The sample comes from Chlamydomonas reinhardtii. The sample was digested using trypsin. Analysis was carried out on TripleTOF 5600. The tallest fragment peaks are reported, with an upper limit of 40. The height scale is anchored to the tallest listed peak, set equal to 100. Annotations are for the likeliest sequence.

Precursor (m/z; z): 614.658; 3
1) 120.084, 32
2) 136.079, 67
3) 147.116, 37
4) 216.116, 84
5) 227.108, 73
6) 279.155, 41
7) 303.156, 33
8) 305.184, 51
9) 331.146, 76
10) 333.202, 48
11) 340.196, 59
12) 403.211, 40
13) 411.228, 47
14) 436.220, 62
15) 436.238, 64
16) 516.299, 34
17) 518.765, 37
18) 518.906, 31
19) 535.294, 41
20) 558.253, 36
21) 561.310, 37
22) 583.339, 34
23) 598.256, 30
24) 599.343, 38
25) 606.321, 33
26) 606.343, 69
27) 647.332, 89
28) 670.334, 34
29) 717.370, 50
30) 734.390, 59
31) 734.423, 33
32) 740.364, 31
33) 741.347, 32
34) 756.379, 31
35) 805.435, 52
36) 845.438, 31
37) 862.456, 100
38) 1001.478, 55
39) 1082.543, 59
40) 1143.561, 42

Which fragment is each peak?
147.116: y1, 305.184: y3, 436.220: y4, 535.294: y5, 606.321: y6, 734.390: y7, 805.435: y8, 403.211: y8 2+, 862.456: y9, 1082.543: y11, 516.299: b5, 647.332: b6, 717.370: y7-NH3, 845.438: y9-NH3, 136.079: imm Y

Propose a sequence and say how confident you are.
LAM[Oxidation]LAMLGYGAQAVMTGK
Certainty: 90%
Other candidates: LAMLAM[Oxidation]LGYGAQAVMTGK (prob. 5%)